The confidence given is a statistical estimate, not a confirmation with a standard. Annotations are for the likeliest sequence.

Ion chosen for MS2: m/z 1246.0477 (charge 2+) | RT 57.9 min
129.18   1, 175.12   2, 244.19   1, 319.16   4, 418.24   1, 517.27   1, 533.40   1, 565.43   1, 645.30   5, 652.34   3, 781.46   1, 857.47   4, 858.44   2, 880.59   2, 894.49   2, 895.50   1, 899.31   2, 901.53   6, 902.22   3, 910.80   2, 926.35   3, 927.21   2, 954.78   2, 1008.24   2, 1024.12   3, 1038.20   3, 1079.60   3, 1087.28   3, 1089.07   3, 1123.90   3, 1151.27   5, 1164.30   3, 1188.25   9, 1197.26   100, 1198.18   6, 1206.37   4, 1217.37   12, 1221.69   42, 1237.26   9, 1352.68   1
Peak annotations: 175.12: b2 | 319.16: y3 | 418.24: y4 | 645.30: b6 | 652.34: y6 | 781.46: y7 | 857.47: b8 | 858.44: b8 M+1 | 894.49: y8 | 895.50: y8 M+1 | 926.35: b9-H3PO4 | 927.21: b9-H3PO4 M+1 | 1038.20: b19-H3PO4++ | 1123.90: b21-H3PO4++ | 1197.26: precursor-H3PO4++ | 1237.26: precursor-H2O++
First choice: SSGREKPDS[Phospho]DDDLDIESFVTAK
How sure: probable, 95%
Competing matches: nothing close
Mods: phosphorylation on S9
Formula: C100H160N27O45P
Theoretical neutral mass: 2490.0799 Da
Mass error: +0.4 ppm
Share of listed intensity explained: 55%
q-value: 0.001
Order taken from the database: G3-K6, P7-D8, S9-D14, S17-F18, T20-K22

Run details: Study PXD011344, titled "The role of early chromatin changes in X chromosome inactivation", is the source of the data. The analysed material came from Mus musculus. The sample: strain: TX1072 female embryonic stem cell line or derived clone; material: embryonic stem cell nuclear extract; extract: anti-FLAG immunoprecipitation, on-bead digest. Proteins were subjected to digestion with trypsin. The instrument was Orbitrap Fusion, and the fragmentation method was HCD. The fragment scans are low resolution (about ±0.5 m/z).